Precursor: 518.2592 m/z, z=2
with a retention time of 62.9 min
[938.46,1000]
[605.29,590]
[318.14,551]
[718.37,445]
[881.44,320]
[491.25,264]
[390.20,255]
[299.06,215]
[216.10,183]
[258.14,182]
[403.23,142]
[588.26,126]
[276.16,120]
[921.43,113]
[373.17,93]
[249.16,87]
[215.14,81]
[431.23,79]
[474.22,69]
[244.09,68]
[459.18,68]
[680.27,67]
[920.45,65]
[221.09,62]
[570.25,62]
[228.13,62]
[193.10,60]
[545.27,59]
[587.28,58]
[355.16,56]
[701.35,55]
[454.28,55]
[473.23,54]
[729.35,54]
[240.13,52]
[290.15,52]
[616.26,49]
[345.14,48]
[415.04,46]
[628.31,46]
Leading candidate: PGYINTNEK (prob. 0.99)
Formula: C45H70N12O16 | Calculated monoisotopic mass: 1034.5033 Da | Error: +0.6 ppm | Intensity explained: 87% | Bond coverage: 7 of 8 | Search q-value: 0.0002 | Organism: Chlorobaculum tepidum | Precursor neutral mass: 1034.504 Da | Specificity: one end was not made by the enzyme | Order not shown by the fragments: E8-K9
Peaks accounted for: 193.10 -> internal GY-CO | 216.10 -> internal NT | 221.09 -> internal GY | 228.13 -> internal IN | 244.09 -> internal NE | 258.14 -> y2-H2O | 276.16 -> y2 | 290.15 -> a3 | 318.14 -> b3 | 345.14 -> internal TNE | 373.17 -> y3-NH3 | 390.20 -> y3 | 403.23 -> a4 | 431.23 -> b4 | 459.18 -> internal NTNE | 473.23 -> y4-H2O | 474.22 -> y4-NH3 | 491.25 -> y4 | 545.27 -> b5 | 587.28 -> y5-H2O | 588.26 -> y5-NH3 | 605.29 -> y5 | 628.31 -> b6-H2O | 701.35 -> y6-NH3 | 718.37 -> y6 | 881.44 -> y7 | 920.45 -> y8-H2O | 921.43 -> y8-NH3 | 938.46 -> y8

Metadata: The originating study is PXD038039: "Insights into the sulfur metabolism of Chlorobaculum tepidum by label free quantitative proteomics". Species sampled: Chlorobaculum tepidum TLS. Sample details: material: whole cell lysate; time: 40 hours post incubation. Digested with trypsin. The method of fragmentation was HCD.